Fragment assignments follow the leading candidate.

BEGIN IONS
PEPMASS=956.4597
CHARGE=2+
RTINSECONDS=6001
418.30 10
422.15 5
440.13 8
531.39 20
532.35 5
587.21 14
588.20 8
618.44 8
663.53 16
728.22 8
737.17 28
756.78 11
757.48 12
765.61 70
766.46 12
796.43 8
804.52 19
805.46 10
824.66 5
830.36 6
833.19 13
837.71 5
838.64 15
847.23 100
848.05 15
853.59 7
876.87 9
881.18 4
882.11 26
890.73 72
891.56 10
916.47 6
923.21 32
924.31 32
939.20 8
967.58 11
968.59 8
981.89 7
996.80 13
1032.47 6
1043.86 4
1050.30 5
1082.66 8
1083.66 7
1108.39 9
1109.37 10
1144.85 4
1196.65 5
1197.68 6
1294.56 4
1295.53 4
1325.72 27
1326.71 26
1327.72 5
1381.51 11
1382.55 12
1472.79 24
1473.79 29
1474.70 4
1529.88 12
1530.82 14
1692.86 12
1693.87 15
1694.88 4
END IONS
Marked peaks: 440.13 = y4, 587.21 = y5 +F, 830.36 = y7 +NE, 1108.39 = y9 +YD, 1294.56 = y10 +W, 1381.51 = y11 +S, 418.30 = b1 +[TMTpro]-L, 531.39 = b2 +I, 618.44 = b3 +S, 804.52 = b4 +W, 967.58 = b5 +Y, 1082.66 = b6 +D, 1196.65 = b7 +N, 1325.72 = b8 +E, 1472.79 = b9 +F, 1529.88 = b10 +G, 1692.86 = b11 +Y, 422.15 = y4-H2O, 532.35 = b2 isotope, 805.46 = b4 isotope, 968.59 = b5 isotope, 1295.53 = y10 isotope, 1326.71 = b8 isotope, 1693.87 = b11 isotope
ID: [TMTpro]-LISWYDNEFGYSN
Confidence: very high, 99%
PTMs: a TMTpro tag on the N-terminus
Elemental formula: C83[13C]7H123N17[15N]2O27
Calculated mass: 1910.9011 Da
Backbone bonds with an ion: 11 of 12
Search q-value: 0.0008
Specificity: one end was not made by the enzyme
Order not fixed by the main ion series: S12-N13

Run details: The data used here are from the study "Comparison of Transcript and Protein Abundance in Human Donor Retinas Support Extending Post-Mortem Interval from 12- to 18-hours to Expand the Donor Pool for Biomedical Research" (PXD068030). In terms of species, the sample is from Homo sapiens. The sample: material: retina (macular punch inferior to fovea); mixed in multiplex: post-mortem interval 12 h and 18 h, 7 donors; fraction: high pH fraction 29% acetonitrile. Proteins were subjected to digestion with trypsin. The fragmentation method was CID, and the measurements were made on Orbitrap Eclipse. Fragments were measured at unit resolution, so match them within 0.5 m/z.